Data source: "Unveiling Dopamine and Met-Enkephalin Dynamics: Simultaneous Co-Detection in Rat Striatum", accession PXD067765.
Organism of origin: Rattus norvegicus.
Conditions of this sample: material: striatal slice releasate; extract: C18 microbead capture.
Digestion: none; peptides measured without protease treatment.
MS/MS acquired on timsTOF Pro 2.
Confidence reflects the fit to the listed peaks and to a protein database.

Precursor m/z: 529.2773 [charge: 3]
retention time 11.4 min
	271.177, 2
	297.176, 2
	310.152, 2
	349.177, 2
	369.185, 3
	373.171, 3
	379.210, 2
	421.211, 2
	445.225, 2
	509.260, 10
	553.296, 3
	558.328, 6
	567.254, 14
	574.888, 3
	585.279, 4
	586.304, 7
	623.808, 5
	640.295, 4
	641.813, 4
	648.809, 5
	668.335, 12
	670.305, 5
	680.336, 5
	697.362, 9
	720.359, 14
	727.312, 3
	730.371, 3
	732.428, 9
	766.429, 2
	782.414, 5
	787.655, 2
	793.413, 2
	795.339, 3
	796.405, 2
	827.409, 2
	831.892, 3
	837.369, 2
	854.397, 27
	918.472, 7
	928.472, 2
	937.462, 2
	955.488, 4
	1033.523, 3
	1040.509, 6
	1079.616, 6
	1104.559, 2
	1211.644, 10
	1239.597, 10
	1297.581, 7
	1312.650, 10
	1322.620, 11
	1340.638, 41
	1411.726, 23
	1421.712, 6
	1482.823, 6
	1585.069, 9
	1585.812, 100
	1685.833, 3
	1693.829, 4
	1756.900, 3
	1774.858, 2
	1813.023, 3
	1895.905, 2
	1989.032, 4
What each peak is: 369.185 -> b3 | 553.296 -> b5 | 668.335 -> b6 | 720.359 -> b14 2+ | 732.428 -> y7 | 793.413 -> parent 2+ | 837.369 -> b8-NH3 | 854.397 -> b8 | 918.472 -> y9 | 1033.523 -> y10 | 1104.559 -> y11 | 1239.597 -> b12 | 1312.650 -> a13 | 1322.620 -> b13-H2O | 1340.638 -> b13 | 1411.726 -> y14-H2O | 1421.712 -> b14-H2O | 1585.812 -> parent
Match: RPDIADADSRAATVK
ID confidence: 0.99
Close rivals: none close
Modified residues: none; Mass error: -7.5 ppm; Bonds covered: 8 of 14; Neutral mass: 1584.810 Da; Order not shown by the fragments: R1-D3, A7-D8, S9-A12